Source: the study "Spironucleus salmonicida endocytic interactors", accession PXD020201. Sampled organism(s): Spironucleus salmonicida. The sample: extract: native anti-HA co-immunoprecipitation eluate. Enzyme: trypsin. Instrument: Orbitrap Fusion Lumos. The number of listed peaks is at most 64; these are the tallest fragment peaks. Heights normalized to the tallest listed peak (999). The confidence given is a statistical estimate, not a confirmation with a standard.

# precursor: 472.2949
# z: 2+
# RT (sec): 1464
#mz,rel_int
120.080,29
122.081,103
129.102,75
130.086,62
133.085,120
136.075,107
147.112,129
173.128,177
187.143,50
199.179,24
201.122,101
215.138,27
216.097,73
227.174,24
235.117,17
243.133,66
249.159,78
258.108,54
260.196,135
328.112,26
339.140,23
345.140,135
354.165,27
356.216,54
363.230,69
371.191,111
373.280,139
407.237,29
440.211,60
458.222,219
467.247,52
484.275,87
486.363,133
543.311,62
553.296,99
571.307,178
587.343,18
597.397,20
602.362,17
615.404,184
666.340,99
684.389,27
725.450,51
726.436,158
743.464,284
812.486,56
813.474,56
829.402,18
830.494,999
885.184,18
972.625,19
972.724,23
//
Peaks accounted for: 147.112 y1 | 260.196 y2 | 373.280 y3 | 486.363 y4 | 615.404 y5 | 743.464 y6 | 830.494 y7 | 201.122 b2 | 458.222 b4 | 571.307 b5 | 684.389 b6 | 129.102 y1-H2O | 130.086 y1-NH3 | 597.397 y5-H2O | 725.450 y6-H2O | 726.436 y6-NH3 | 363.230 y6-H2O++ | 812.486 y7-H2O | 813.474 y7-NH3 | 407.237 y7-NH3++ | 440.211 b4-H2O | 553.296 b5-H2O | 173.128 a2 | 543.311 a5 | 199.179 internal LL-CO | 215.138 internal EL-CO | 216.097 internal SQ | 227.174 internal LL | 243.133 internal EL | 258.108 internal QE | 345.140 internal SQE | 356.216 internal ELL | 371.191 internal QEL | 484.275 internal QELL
Top hit: ISQELLIK
Confidence in the match: 99%
Not ruled out: none
Modifications: none
Precursor error: +0.3 ppm
Share of listed intensity explained: 83%
Source protein: Intraflagellar transport protein 140 (SS50377_13118, V6LQJ6)
Position in protein: 1240-1247
Neutral mass: 942.575 Da